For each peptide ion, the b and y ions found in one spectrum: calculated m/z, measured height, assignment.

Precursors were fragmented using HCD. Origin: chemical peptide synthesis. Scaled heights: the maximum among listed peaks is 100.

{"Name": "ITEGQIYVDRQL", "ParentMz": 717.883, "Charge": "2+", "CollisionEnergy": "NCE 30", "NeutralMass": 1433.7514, "moz": [132.102, 215.139, 260.160, 344.182, 401.203, 416.262, 529.262, 531.289, 588.306, 630.357, 642.346, 652.336, 661.341, 793.420, 805.409, 906.504, 1034.563, 1091.584, 1175.605, 1220.627, 1303.664, 1321.675], "I": [1, 22, 3, 2, 4, 16, 20, 28, 1, 35, 7, 2, 4, 100, 1, 47, 11, 36, 2, 32, 1, 10], "ann": ["y1", "b2", "y2", "b3", "b4", "y3", "b5", "y4", "b10++", "y5", "b6", "b11++", "y11++", "y6", "b7", "y7", "y8", "y9", "b10", "y10", "b11", "y11"]}

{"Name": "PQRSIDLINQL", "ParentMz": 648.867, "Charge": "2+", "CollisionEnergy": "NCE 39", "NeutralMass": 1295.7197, "moz": [132.102, 226.119, 260.160, 291.672, 349.185, 374.203, 382.220, 405.727, 462.269, 469.252, 519.291, 582.336, 697.363, 810.447, 923.531, 1037.574], "I": [4, 4, 4, 2, 44, 2, 6, 13, 2, 4, 2, 5, 100, 67, 17, 15], "ann": ["y1", "b2", "y2", "b5++", "b6++", "y3", "b3", "b7++", "b8++", "b4", "b9++", "b5", "b6", "b7", "b8", "b9"]}

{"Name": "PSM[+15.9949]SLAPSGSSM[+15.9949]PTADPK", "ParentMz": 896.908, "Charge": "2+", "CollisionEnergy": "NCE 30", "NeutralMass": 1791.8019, "moz": [147.113, 185.092, 244.166, 332.127, 359.193, 419.159, 430.230, 532.244, 595.772, 603.281, 628.330, 700.333, 775.365, 844.387, 862.398, 949.430, 1006.451, 1093.483, 1165.486, 1190.536, 1261.573, 1374.657, 1461.689, 1549.651], "I": [7, 5, 92, 22, 6, 29, 4, 22, 4, 37, 27, 1, 4, 1, 2, 2, 6, 6, 4, 100, 32, 4, 4, 9], "ann": ["y1", "b2", "y2", "b3", "y3", "b4", "y4", "b5", "y12++", "b6", "y6", "b7", "y7", "b9", "y8", "y9", "y10", "y11", "b12", "y12", "y13", "y14", "y15", "b16"]}

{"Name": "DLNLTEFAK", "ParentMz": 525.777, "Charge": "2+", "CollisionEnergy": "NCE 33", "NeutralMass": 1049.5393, "moz": [147.113, 218.150, 229.118, 343.161, 365.218, 494.261, 595.309, 708.393, 822.436], "I": [43, 22, 45, 23, 31, 23, 73, 47, 100], "ann": ["y1", "y2", "b2", "b3", "y3", "y4", "y5", "y6", "y7"]}

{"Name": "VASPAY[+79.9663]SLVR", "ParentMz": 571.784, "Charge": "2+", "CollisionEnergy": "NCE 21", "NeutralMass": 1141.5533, "moz": [171.113, 175.119, 258.145, 443.215, 474.303, 486.731, 522.250, 717.333, 788.370, 885.423, 972.455, 1043.492], "I": [13, 2, 16, 94, 2, 100, 6, 2, 3, 25, 15, 2], "ann": ["b2", "y1", "b3", "y7++", "y4", "y8++", "y9++", "y5", "y6", "y7", "y8", "y9"]}

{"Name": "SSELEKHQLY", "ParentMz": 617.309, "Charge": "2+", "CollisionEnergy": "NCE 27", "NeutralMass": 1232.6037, "moz": [175.071, 182.081, 295.165, 304.114, 406.201, 417.198, 423.224, 465.756, 470.230, 526.772, 530.277, 546.241, 560.283, 573.793, 688.378, 811.394, 817.420, 930.504, 939.453, 1059.547], "I": [21, 21, 24, 29, 6, 9, 6, 12, 100, 65, 15, 6, 15, 15, 18, 6, 21, 18, 21, 6], "ann": ["b2", "y1", "y2", "b3", "b7++", "b4", "y3", "y7++", "b8++", "b9++", "y8++", "b5", "y4", "y9++", "y5", "b7", "y6", "y7", "b8", "y8"]}

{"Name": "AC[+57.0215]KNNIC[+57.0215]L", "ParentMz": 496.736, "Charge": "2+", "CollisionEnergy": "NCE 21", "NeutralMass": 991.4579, "moz": [132.102, 232.075, 292.133, 351.174, 405.217, 431.189, 461.218, 588.256, 701.340, 761.397, 861.371], "I": [6, 20, 100, 8, 5, 54, 10, 9, 84, 44, 13], "ann": ["y1", "b2", "y2", "b6++", "y3", "b7++", "y7++", "b5", "b6", "y6", "b7"]}

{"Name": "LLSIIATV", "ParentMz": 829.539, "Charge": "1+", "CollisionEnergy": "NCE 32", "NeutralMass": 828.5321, "moz": [219.134, 227.175, 290.171, 314.207, 403.255, 427.292, 540.376, 611.413], "I": [16, 51, 3, 100, 3, 59, 8, 3], "ann": ["y2", "b2", "y3", "b3", "y4", "b4", "b5", "b6"]}

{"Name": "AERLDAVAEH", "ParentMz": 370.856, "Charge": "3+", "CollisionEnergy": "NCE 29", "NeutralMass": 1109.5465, "moz": [156.077, 178.582, 179.098, 201.087, 228.116, 285.119, 293.153, 328.672, 356.156, 357.188, 455.225, 455.741, 470.272, 520.262, 526.262, 585.299, 641.289, 656.336, 755.405], "I": [100, 2, 2, 6, 3, 13, 5, 1, 50, 7, 11, 7, 4, 13, 5, 55, 1, 38, 6], "ann": ["y1", "y3++", "b3++", "b2", "y4++", "y2", "b5++", "b6++", "y3", "b3", "y4", "y8++", "b4", "y9++", "y5", "b5", "y6", "b6", "b7"]}